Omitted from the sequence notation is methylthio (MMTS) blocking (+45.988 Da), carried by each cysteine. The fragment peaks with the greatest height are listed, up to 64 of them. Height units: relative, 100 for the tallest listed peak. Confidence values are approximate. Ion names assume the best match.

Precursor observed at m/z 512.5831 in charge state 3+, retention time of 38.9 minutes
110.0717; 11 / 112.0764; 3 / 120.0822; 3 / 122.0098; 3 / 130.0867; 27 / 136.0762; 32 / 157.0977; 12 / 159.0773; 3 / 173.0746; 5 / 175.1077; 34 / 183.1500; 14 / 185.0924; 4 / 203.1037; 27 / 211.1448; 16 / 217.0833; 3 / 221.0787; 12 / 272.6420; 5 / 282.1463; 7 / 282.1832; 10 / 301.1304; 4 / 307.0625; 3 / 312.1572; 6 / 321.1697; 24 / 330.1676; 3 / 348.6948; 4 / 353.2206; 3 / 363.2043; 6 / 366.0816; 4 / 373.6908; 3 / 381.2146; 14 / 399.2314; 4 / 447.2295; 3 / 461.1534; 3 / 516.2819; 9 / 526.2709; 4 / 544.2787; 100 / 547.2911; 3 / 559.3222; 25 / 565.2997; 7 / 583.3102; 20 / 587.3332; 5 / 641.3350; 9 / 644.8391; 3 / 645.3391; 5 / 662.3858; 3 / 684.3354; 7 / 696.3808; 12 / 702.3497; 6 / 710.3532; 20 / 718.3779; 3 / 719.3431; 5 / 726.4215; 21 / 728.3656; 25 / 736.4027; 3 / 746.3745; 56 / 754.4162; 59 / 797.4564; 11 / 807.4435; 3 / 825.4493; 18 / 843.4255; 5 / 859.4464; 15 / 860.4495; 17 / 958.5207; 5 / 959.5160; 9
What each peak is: 110.07 is imm(H); 136.08 is imm(Y); 221.08 is a2+; 348.69 is y6++; 559.32 is y5+; 696.38 is y6+; 859.45 is y7+; 860.45 is y7+ iso1; 958.52 is y8+
First choice: VCDTLVYHPSVTR
Confidence: good
Other candidates: none close
Precursor mass error: +0.2 ppm; Bond coverage: 4 of 12; Order not shown by the fragments: V1-L5, P9-R13

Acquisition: Source species: Saccharomyces cerevisiae. The sample: material: mitochondria; method: Orbitrap Exploris 480, DDA positive mode. Protein digestion was performed with trypsin.